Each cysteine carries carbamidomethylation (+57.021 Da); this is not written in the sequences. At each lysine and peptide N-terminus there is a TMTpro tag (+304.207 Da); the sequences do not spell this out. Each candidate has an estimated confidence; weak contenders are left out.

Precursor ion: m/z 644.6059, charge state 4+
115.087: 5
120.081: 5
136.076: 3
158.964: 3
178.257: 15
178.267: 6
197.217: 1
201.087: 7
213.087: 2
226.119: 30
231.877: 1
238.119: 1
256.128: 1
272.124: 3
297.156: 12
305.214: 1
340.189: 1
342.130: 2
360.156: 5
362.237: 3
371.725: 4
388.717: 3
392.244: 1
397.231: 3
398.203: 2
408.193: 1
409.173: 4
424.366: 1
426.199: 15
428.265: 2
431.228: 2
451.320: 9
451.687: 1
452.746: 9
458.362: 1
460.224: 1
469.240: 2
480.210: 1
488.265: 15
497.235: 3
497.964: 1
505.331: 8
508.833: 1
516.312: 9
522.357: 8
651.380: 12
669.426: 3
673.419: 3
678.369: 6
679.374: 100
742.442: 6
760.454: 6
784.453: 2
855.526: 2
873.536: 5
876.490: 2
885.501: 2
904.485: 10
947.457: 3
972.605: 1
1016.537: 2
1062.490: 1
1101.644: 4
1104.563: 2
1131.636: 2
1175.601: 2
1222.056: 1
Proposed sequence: SLPASLVEPDFVMTDFAK
Conf.: secure
Modifications: only the fixed ones
Molecular formula: C106[13C]14H189N21[15N]4O34S
Protein: Ubiquitin-like modifier-activating enzyme 1 (Uba1, Q02053)
Residues: 305-322
Species: Mus musculus
Residues the ladder does not order: P3-A4, P9-V12
What each peak is: 451.32 = y1, 522.36 = y2, 669.43 = y3, 784.45 = y4, 885.50 = y5, 1016.54 = y6, 392.24 = b1, 505.33 = b2, 673.42 = b4, 760.45 = b5, 873.54 = b6, 972.61 = b7, 1101.64 = b8, 742.44 = b5-18, 855.53 = b6-18, 120.08 = imm(F), 305.21 = tag ion

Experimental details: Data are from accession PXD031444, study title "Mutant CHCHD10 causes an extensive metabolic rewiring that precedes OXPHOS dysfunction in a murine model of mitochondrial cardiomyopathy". Derived from Mus musculus. The sample: material: heart. Proteins were digested with trypsin. The spectra come from Orbitrap Fusion Lumos, and fragmentation was by HCD.